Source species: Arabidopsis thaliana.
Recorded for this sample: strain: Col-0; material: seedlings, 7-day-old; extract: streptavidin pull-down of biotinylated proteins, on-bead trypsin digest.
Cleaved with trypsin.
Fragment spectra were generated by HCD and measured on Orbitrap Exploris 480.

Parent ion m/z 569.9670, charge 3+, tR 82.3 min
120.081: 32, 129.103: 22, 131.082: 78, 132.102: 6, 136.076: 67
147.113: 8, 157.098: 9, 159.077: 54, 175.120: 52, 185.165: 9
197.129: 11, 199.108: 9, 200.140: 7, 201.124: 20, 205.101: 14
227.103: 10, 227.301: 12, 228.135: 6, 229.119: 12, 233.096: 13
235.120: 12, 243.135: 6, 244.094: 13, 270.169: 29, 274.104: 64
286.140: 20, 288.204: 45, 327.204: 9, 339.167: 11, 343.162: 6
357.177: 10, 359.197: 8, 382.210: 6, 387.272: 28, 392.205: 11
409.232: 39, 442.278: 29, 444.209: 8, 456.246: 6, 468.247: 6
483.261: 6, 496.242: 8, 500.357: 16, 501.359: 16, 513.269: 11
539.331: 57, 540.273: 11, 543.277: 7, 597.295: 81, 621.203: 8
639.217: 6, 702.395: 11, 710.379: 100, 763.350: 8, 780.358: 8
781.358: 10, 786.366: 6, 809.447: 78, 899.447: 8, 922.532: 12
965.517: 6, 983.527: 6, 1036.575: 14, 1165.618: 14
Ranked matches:
1. SADLGVENIVIGMPHR (prob. 99%)
Monoisotopic mass: 1706.8774 Da | Precursor error: +1.0 ppm | Bonds covered: 12 of 15 | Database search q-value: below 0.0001
Peak labels: y1 +R = 175.120, y3 +PH = 409.232, y4 +M = 540.273, y5 +G = 597.295, y6 +I = 710.379, y7 +V = 809.447, y8 +I = 922.532, y9 +N = 1036.575, y10 +E = 1165.618, b2 +SA = 159.077, b3 +D = 274.104, b5 +LG = 444.209, b6 +V = 543.277, b8 +EN = 786.366, b9 +I = 899.447, y3-NH3 = 392.205, a2 = 131.082, int(GV-CO) = 129.103, int(GV) = 157.098, int(NI-CO) = 200.140, int(DL-CO) = 201.124, int(NI) = 228.135, int(DL) = 229.119, int(PH) = 235.120, int(EN) = 244.094, int(DLG) = 286.140, int(NIV) = 327.204, int(ENI-H2O) = 339.167, int(VEN) = 343.162, int(ENI) = 357.177, int(VENI) = 456.246